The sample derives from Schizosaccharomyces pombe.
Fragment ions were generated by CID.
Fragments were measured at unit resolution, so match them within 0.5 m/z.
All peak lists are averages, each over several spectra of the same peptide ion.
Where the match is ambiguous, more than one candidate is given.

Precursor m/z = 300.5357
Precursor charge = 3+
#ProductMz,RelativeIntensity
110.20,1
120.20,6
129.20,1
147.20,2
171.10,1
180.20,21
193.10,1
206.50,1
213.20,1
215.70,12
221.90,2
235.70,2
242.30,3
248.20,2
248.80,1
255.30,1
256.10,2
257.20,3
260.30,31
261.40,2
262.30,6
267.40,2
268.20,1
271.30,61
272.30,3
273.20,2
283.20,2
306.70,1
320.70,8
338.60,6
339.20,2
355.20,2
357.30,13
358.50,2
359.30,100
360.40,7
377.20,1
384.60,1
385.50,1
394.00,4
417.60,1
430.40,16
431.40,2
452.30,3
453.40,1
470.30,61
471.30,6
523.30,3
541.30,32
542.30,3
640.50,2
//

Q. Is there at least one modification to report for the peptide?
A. Modifications to report: none.

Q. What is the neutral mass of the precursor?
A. It comes to 898.585 Da, via (m/z − 1.00728) × 3.

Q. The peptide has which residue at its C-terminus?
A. K = lysine.

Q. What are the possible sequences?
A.
  KVELAVLK	99%

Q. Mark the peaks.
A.
* 180.20 = y3 2+
* 215.70 = y4 2+
* 242.30 = y2-H2O
* 260.30 = y2
* 262.30 = b5-H2O 2+
* 271.30 = b5 2+
* 320.70 = b6 2+
* 357.30 = b3
* 359.30 = y3
* 360.40 = y3 13C
* 430.40 = y4
* 431.40 = y4 13C
* 452.30 = b4-H2O
* 470.30 = b4
* 471.30 = b4 13C
* 541.30 = b5
* 542.30 = b5 13C